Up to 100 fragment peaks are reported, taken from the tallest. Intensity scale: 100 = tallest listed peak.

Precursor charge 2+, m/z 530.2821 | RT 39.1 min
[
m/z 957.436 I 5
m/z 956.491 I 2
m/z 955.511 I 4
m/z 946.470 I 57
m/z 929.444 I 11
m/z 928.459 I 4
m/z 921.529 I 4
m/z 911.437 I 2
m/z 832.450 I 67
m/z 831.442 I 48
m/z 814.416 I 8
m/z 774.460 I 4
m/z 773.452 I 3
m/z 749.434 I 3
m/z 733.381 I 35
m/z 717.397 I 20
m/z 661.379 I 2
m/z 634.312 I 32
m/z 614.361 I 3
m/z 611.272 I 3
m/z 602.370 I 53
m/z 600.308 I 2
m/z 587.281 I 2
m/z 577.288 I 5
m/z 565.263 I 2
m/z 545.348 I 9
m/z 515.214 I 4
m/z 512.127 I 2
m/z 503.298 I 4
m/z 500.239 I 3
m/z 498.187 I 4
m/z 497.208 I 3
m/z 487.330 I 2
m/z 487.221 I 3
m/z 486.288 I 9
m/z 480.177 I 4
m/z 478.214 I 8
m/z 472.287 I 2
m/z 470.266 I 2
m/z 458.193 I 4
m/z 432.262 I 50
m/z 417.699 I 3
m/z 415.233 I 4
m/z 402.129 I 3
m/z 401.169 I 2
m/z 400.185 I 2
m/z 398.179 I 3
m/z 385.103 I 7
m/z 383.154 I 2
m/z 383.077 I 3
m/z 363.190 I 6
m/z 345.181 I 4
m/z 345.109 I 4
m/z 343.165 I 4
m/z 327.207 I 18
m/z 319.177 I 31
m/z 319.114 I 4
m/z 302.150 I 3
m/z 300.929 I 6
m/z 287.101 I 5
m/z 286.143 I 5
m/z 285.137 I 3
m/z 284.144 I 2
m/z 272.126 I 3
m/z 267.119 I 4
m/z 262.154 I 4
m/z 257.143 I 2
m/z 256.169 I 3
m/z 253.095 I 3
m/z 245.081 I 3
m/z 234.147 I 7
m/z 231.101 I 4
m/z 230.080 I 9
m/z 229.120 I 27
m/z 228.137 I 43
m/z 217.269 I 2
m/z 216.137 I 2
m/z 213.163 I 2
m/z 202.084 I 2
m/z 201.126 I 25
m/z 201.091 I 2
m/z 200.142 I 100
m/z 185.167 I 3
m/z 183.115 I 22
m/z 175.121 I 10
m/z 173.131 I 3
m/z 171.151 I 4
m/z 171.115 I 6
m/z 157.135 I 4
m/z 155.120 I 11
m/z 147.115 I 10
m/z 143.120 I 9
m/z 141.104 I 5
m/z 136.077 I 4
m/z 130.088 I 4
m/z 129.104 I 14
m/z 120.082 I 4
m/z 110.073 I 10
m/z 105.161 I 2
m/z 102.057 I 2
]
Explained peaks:
175.121 y1
262.154 y2
319.177 y3
432.262 y4
545.348 y5
602.370 y6
717.397 y7
831.442 y8
946.470 y9
229.120 b2
343.165 b3
458.193 b4
515.214 b5
302.150 y3-NH3
415.233 y4-NH3
814.416 y8-NH3
928.459 y9-H2O
929.444 y9-NH3
497.208 b5-H2O
498.187 b5-NH3
611.272 b6-NH3
201.126 a2
487.221 a5
286.143 internal DGI
287.101 internal NDG
345.109 internal DND
400.185 internal NDGI
402.129 internal DNDG
Leading candidate: IDNDGILGSR
Conf.: 0.99
Could also be: none close
Mods: none
Chemical formula: C43H74N14O17
Calculated monoisotopic mass: 1058.5356 Da
Share of listed intensity explained: 41%
Bonds covered: 9 of 9
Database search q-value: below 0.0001
Source protein: Pyruvate kinase (pyk, A0AB35G0F5)
Residues: 147-156
Taxon: Leuconostoc gelidum
Observed mass: 1058.550 Da
Residues the ladder does not order: none
Probable second peptide in the scan: NIVVGVDESK (2+), giving y1 147.115, b2 228.137, y2 234.147, b3 327.207, y3 363.190, y5 577.288, y6 634.312, y7 733.381, y8 832.450

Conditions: The sample: material: bacterial cells; medium: meat simulation medium; time: exponential growth phase. Cleaved with trypsin. Acquisition details: instrument Q Exactive HF-X, fragmentation HCD.